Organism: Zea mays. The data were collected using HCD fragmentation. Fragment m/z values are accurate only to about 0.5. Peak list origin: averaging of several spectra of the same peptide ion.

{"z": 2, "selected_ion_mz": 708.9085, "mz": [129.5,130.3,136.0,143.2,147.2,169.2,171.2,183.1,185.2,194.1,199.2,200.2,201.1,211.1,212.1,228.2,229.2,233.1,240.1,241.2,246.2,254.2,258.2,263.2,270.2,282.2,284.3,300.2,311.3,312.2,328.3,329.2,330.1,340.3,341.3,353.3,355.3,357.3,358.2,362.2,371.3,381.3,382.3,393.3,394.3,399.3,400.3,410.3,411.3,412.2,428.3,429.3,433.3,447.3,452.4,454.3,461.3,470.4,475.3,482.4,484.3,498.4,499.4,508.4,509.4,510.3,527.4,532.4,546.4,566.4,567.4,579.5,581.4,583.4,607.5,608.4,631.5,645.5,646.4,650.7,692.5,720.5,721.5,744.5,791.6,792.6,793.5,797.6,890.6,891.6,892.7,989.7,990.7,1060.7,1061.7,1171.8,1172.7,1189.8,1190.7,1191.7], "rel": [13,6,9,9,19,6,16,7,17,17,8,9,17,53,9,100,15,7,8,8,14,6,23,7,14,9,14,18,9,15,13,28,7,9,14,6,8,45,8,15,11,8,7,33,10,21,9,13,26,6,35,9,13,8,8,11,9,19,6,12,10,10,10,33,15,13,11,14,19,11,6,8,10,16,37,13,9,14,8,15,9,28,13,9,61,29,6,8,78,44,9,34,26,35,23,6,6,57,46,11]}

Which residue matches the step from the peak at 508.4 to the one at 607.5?
Delta = 99.1; match: valine (V) (residue mass 99.1).

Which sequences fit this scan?
VQEAVVAIVDFVK (very high)

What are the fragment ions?
228.2 b2+, 890.6 y8+, 791.6 y7+, 1189.8 y11+, 211.1 b2-NH3+, 1190.7 y11+ isotope, 357.3 b3+, 891.6 y8+ isotope, 607.5 y5+, 1060.7 y10+, 428.3 b4+, 989.7 y9+, 508.4 y4+, 393.3 y3+, 329.2 a3+, 720.5 y6+, 411.3 b4-NH3+, 990.7 y9+ isotope, 1061.7 y10+ isotope, 147.2 y1+, 246.2 y2+, 721.5 y6+ isotope, 410.3 b4-H2O+, 527.4 b5+, 499.4 a5+, 394.3 y3+ isotope, 200.2 a2+, 429.3 b4+ isotope, 340.3 b3-NH3+, 358.2 b3+ isotope, 1172.7 y11-NH3+, 412.2 b4-NH3+ isotope

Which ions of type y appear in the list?
y1, y2, y3, y4, y5, y6, y7, y8, y9, y10 and y11.

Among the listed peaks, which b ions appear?
b2, b3, b4 and b5.

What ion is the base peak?
m/z 228.2 is identified as b2+, representing the first 2 residues (VQ), charge 1+.